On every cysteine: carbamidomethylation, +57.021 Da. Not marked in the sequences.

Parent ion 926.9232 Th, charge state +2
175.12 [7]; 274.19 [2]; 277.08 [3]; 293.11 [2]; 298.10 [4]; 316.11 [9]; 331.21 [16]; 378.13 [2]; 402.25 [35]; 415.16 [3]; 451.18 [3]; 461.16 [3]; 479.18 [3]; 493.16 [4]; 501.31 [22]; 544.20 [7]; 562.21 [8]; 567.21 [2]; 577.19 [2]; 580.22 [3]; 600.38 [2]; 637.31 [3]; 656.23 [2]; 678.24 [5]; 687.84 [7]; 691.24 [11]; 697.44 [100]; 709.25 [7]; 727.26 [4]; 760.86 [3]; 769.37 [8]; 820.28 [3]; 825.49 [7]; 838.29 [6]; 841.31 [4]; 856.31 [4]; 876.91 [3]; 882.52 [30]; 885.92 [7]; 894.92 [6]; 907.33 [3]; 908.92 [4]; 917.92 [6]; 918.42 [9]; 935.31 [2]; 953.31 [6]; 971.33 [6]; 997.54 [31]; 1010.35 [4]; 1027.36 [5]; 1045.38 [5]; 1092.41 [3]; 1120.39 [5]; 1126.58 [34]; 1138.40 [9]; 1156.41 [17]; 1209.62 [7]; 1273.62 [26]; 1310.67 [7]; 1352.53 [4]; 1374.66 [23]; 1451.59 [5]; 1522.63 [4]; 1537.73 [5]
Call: EGEYTM[Oxidation]EDGQPVVAGVR (secure)
PTMs: oxidation on M6 | Chemical formula: C77H121N21O30S | Share of listed intensity explained: 88% | Bonds covered: 14 of 16 | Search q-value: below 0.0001 | Protein match: Isoleucine--tRNA ligase (ileS, A0A0D8FWJ5) | Location: 924-940 | Taxon: Ferrimicrobium acidiphilum | Neutral mass: 1851.832 Da | Stretches of unproven order: E1-E3
Assigned peaks: [(175.12, "y1"), (274.19, "y2"), (277.08, "internal M[Oxidation]E"), (293.11, "internal EY"), (298.10, "b3-18"), (316.11, "b3"), (331.21, "y3"), (378.13, "internal TM[Oxidation]E"), (402.25, "y4"), (451.18, "a4"), (461.16, "b4-18"), (479.18, "b4"), (493.16, "internal TM[Oxidation]ED"), (501.31, "y5"), (562.21, "b5-18"), (580.22, "b5"), (600.38, "y6"), (637.31, "y12(2+)"), (687.84, "y13(2+)"), (697.44, "y7"), (709.25, "b6-18"), (727.26, "b6"), (760.86, "y14-17(2+)"), (769.37, "y14(2+)"), (825.49, "y8"), (838.29, "b7-18"), (856.31, "b7"), (882.52, "y9"), (894.92, "p-64(2+)"), (907.33, "b8-64"), (917.92, "p-18(2+)"), (918.42, "p-17(2+)"), (953.31, "b8-18"), (971.33, "b8"), (997.54, "y10"), (1010.35, "b9-18"), (1092.41, "b10-64"), (1126.58, "y11"), (1138.40, "b10-18"), (1156.41, "b10"), (1209.62, "y12-64"), (1273.62, "y12"), (1310.67, "y13-64"), (1352.53, "b12"), (1374.66, "y13"), (1451.59, "b13"), (1522.63, "b14"), (1537.73, "y14")]

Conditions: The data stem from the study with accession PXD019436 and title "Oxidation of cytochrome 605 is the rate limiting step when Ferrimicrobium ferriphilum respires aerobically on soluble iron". The sample was prepared from Ferrimicrobium acidiphilum DSM 19497. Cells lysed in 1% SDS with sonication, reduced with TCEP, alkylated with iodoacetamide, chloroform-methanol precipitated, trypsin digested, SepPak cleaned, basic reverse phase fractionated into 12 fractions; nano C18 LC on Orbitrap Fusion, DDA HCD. Experimental condition: strain: DSM 19497; material: cells. Enzymatic digestion was performed using trypsin. Instrument: Orbitrap Fusion, HCD.